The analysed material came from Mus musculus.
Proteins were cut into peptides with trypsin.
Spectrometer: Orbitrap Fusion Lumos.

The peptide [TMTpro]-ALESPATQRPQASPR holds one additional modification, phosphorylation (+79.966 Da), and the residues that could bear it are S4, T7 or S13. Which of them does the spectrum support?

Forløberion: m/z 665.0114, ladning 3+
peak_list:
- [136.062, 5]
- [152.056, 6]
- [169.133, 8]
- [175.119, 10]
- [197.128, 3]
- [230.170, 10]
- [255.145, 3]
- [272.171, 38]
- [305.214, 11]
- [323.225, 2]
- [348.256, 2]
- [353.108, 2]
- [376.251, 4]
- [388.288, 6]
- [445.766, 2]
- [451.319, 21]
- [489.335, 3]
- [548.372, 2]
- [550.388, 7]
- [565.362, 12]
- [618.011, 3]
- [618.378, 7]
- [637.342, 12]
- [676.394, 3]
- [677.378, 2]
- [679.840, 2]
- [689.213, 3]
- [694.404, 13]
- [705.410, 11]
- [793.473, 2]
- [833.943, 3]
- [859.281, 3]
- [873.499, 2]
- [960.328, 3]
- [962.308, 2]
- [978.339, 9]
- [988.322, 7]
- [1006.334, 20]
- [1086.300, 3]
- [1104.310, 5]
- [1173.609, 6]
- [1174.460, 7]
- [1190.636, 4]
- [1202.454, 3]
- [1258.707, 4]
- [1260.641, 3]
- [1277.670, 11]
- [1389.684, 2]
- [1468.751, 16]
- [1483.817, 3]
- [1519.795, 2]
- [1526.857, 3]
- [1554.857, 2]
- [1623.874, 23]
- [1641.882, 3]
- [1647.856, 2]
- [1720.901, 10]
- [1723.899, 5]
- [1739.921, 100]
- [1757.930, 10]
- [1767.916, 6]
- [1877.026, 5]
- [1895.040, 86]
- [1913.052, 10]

The modification resides on S13; written in full, [TMTpro]-ALESPATQRPQAS[Phospho]PR. The signal assigned to b9 at 1258.707, b11 at 1483.817 and b12 at 1554.857 is compatible with S13 and not with T7. Ion evidence (b4 at 705.410, b9 at 1258.707 and b11 at 1483.817) fits S13, not S4.

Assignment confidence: 99%
Matched peaks:
175.119 y1
255.145 y2-NH3
272.171 y2
305.214 tag ion
348.256 a1
376.251 b1
489.335 b2
618.378 b3
637.342 y6-H3PO4
705.410 b4
873.499 b6
1190.636 y11-H3PO4
1258.707 b9
1277.670 y12-H3PO4
1483.817 b11
1519.795 y14-H3PO4
1526.857 a12
1554.857 b12
1623.874 b13-H3PO4